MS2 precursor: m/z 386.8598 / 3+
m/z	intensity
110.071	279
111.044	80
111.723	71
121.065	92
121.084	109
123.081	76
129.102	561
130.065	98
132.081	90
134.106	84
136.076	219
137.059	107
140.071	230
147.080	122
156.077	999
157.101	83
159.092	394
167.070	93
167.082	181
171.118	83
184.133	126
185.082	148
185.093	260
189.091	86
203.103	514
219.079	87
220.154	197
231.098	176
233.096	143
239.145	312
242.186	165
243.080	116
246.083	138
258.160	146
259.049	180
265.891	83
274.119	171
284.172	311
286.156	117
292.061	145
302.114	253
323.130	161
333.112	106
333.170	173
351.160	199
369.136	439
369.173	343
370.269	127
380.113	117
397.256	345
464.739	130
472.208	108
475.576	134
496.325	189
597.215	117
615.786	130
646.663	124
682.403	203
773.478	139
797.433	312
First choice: TEMDWVLKH
Confidence in the match: 99%
Mods: none | Chemical formula: C52H79N13O15S | Monoisotopic mass: 1157.5539 Da | Precursor error: +3.1 ppm | Share of listed intensity explained: 33% | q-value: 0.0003 | Protein match: Heterogeneous nuclear ribonucleoprotein F (HNRNPF, P52597) | Residues: 91-99
Matched peaks: 156.077: y1, 284.172: y2, 397.256: y3, 496.325: y4, 682.403: y5, 797.433: y6, 464.739: y7²⁺, 231.098: b2, 203.103: a2, 110.071: immonium H, 159.092: immonium W

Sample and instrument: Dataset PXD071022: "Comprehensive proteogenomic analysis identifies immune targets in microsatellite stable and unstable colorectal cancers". Species sampled: Homo sapiens. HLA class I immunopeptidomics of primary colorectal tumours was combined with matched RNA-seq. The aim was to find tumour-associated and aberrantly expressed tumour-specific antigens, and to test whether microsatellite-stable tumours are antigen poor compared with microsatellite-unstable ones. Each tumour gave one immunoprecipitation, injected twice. Experimental condition: material: primary tumor tissue (sigmoid colon); clinical group: colon adenocarcinoma; extract: HLA class I peptides (W6/32 immunoprecipitation). The analysis was done without digesting the sample with a protease. Instrument | Orbitrap Ascend.